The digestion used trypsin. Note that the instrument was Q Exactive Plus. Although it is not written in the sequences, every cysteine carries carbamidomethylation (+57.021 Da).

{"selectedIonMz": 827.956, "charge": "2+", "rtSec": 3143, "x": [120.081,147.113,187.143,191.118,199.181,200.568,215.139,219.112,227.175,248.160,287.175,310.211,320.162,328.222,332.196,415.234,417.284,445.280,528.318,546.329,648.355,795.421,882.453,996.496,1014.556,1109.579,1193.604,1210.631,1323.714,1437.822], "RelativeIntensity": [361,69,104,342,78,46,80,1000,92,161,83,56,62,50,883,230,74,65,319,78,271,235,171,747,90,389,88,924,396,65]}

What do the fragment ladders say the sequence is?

Precursor: m/z 827.956; charge: 2+; neutral mass: 1653.897 Da.

The y series is read from the C-terminus and starts from water plus a proton (19.018):
y1 147.113: +128.095 = K
y2 248.160: +101.047 = T
y 648.355: +400.195 = unidentified residues
y 795.421: +147.066 = F
y 882.453: +87.032 = S
y 996.496: +114.043 = N
y 1109.579: +113.083 = L/I
y 1210.631: +101.052 = T
y 1323.714: +113.083 = L/I
Subtract the last y ion from the whole peptide (MH+): 331.19 = unidentified residues

b series | from N-terminus | start H+ (1.007):
b2 219.112: +218.105 = perhaps A + F (order unknown)
b3 332.196: +113.084 = L/I
b4 445.280: +113.084 = L/I
b5 546.329: +101.049 = T

These singly charged ions give only part of the sequence: (218.105 Da)LLTLNSF(400.195 Da)TK. Mass does not tell L from I, so L stands for either.

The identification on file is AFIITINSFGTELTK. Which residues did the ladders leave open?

AF accounts for the 218.105 gap (calc. 218.106).
GTEL accounts for the 400.195 gap (calc. 400.196).
Its calculated mass is 1653.898 Da, and the precursor gives 1653.897.

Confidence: 0.99
Fragment ions: 120.08 -> imm F, 147.11 -> y1+, 187.14 -> internal IT-CO, 191.12 -> a2+, 199.18 -> internal II-CO, 215.14 -> internal IT, 219.11 -> b2+, 227.18 -> internal II, 248.16 -> y2+, 310.21 -> internal IIT-H2O, 328.22 -> internal IIT, 332.20 -> b3+, 417.28 -> a4+, 445.28 -> b4+, 528.32 -> b5-H2O+, 546.33 -> b5+, 648.36 -> y6+, 795.42 -> y7+, 882.45 -> y8+, 996.50 -> y9+, 1109.58 -> y10+, 1193.60 -> y11-NH3+, 1210.63 -> y11+, 1323.71 -> y12+